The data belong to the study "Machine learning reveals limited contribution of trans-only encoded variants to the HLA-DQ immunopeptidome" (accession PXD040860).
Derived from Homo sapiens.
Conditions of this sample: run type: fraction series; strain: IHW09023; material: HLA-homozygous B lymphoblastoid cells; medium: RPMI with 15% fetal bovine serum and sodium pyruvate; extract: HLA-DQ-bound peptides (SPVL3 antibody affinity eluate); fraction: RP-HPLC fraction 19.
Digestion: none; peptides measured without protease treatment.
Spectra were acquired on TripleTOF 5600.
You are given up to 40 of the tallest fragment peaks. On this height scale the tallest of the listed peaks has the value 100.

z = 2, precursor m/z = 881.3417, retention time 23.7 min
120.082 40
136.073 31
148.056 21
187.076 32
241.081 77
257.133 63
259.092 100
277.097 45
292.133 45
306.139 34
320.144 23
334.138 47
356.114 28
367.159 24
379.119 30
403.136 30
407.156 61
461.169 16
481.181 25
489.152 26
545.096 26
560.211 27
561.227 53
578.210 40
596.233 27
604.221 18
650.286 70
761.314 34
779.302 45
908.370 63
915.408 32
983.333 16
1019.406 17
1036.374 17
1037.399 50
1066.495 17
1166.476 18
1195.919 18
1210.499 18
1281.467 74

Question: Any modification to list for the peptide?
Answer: No, nothing to report.

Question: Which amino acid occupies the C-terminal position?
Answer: Glutamate, symbol E.

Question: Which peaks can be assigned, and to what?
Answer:
148.06 y1 +E
277.10 y2 +E
481.18 y4 +FG
596.23 y5 +D
983.33 y8 +EEE
292.13 b2 +YQ
407.16 b3 +D
650.29 b6 +ATA
779.30 b7 +E
908.37 b8 +E
1037.40 b9 +E
1166.48 b10 +E
1281.47 b11 +D
259.09 y2-H2O
578.21 y5-H2O
461.17 b4-NH3
561.23 b5-H2O
761.31 b7-H2O
1019.41 b9-H2O
334.14 internal FGE
120.08 imm. F
136.07 imm. Y

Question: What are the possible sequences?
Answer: YQDATAEEEEDFGEE
Posterior probability: 0.90

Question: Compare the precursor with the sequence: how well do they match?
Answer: The m/z should be 881.3341 in theory, so the error is +8.6 ppm.

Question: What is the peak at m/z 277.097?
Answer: The signal at m/z 277.097 is annotated y2: the last 2 residues (EE), charge 1+.